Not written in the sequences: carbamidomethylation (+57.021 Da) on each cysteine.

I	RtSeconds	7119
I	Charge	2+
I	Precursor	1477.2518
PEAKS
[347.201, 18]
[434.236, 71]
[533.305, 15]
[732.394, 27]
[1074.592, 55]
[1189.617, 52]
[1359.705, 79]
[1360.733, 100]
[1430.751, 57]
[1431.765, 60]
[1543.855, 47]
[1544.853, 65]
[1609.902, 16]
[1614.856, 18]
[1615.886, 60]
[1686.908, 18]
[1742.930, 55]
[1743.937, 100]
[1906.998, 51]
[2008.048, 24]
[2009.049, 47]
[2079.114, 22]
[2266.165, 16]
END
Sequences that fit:
- TLAATMTDAATYGAALAGIDTQIQAVSTAR (90%)
PTMs: none; Formula: C125H209N35O45S; Mass error: +0.9 ppm; Matched intensity: 67%; Backbone bonds with an ion: 11 of 29; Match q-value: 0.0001; Precursor neutral mass: 2952.489 Da
Annotation: 347.20 = y3, 434.24 = y4, 533.31 = y5, 732.39 = y7, 1074.59 = y10, 1189.62 = y11, 1359.71 = y13, 1430.75 = y14, 1431.77 = y14 M+1, 1543.86 = y15, 1544.85 = y15 M+1, 1614.86 = y16, 1742.93 = y18, 1743.94 = y18 M+1

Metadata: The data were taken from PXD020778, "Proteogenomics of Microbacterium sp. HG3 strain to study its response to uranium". The origin of the sample is Microbacterium sp. Recorded for this sample: strain: HG3. enzyme=trypsin. MS instrument: Q Exactive HF.